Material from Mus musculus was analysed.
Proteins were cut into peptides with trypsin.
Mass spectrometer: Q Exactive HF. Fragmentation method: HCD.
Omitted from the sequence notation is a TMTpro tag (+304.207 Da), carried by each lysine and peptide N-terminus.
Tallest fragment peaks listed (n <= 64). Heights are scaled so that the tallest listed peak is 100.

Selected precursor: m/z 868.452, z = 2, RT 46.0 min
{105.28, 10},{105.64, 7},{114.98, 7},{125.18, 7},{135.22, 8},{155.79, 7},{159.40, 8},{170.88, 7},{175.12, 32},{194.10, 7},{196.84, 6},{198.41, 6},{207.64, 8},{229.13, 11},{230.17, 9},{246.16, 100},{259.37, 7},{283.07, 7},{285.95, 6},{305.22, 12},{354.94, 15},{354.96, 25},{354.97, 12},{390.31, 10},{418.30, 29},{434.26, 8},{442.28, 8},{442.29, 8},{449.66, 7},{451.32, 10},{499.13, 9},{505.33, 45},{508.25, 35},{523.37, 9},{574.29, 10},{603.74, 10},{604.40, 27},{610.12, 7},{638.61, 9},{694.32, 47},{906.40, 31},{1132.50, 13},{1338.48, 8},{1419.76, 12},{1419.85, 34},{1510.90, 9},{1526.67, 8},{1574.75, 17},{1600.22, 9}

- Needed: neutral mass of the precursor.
  1734.889 Da, where the mass equals 2 times (m/z − 1.00728).

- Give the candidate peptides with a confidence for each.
  LSVPEPDADFDAR (0.99)

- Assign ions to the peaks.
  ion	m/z
y1	175.12
y2-NH3	229.13
y2	246.16
whole tag	305.22
a1	390.31
b1	418.30
b2	505.33
y4	508.25
b3	604.40
y6	694.32
y8	906.40
y10	1132.50